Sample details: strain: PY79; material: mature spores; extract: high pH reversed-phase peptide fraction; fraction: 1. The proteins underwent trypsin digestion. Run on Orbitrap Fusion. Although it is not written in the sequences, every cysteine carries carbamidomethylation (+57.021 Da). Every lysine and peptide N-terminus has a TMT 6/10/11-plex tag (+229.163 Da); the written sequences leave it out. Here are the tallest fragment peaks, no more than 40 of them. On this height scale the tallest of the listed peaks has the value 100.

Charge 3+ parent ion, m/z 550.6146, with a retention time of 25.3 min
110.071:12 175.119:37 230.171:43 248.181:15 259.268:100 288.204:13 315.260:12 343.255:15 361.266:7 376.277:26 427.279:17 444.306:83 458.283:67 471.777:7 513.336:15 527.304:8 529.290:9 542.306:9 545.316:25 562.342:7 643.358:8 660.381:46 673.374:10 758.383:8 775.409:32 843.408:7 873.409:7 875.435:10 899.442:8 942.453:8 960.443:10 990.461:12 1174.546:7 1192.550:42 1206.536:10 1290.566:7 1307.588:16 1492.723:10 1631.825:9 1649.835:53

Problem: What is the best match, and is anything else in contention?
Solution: LN(deam)SQSDDTDIRR - secure, 99%

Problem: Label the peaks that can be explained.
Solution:
y1: 175.119
intact tag: 230.171
a1: 315.260
b1: 343.255
y3-NH3: 427.279
y3: 444.306
b2: 458.283
b3-H2O: 527.304
y4-NH3: 542.306
b3: 545.316
y5-NH3: 643.358
y5: 660.381
b4: 673.374
y6-NH3: 758.383
y6: 775.409
y7-NH3: 873.409
b6: 875.435
y8-NH3: 960.443
b7: 990.461
y10-H2O: 1174.546
y10: 1192.550
b9: 1206.536
y11-NH3: 1290.566
y11: 1307.588
precursor: 1649.835

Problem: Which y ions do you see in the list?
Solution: y1, y3, y5, y6, y10 and y11.